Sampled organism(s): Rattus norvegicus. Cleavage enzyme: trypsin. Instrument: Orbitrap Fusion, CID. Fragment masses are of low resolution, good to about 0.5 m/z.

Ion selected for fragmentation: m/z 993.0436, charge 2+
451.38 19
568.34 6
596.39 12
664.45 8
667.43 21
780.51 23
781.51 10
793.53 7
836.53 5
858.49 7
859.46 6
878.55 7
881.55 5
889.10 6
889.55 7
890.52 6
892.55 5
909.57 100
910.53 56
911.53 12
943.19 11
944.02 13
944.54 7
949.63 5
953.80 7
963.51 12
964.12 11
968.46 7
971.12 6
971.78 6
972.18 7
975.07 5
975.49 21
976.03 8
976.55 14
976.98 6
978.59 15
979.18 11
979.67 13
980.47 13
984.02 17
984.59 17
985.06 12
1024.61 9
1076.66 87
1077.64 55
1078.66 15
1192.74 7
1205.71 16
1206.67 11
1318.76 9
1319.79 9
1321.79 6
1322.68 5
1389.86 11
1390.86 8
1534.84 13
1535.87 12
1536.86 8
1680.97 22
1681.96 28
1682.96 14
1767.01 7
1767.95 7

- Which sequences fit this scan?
  [+304.2054]-SGFALEPSVENVK[+304.2054], almost certain

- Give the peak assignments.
  y1 = 451.38, a3 = 568.34, b3 = 596.39, y3 = 664.45, b4 = 667.43, b5 = 780.51, b5 isotope = 781.51, y4 = 793.53, a6 = 881.55, y5 = 892.55, b6 = 909.57, b6 isotope = 910.53, a7 = 978.59, y6 = 979.67, parent-H2O++ = 984.02, y7 = 1076.66, y7 isotope = 1077.64, b9 = 1192.74, y8 = 1205.71, y8 isotope = 1206.67, y9 = 1318.76, y9 isotope = 1319.79, b10 = 1321.79, b10 isotope = 1322.68, y10 = 1389.86, y10 isotope = 1390.86, b12 = 1534.84, b12 isotope = 1535.87

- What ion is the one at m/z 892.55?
  m/z 892.55 is identified as y5, representing the last 5 residues (VENVK), charge 1+.

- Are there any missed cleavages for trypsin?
  No, none.

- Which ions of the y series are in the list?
  y1, y3, y4, y5, y6, y7, y8, y9 and y10.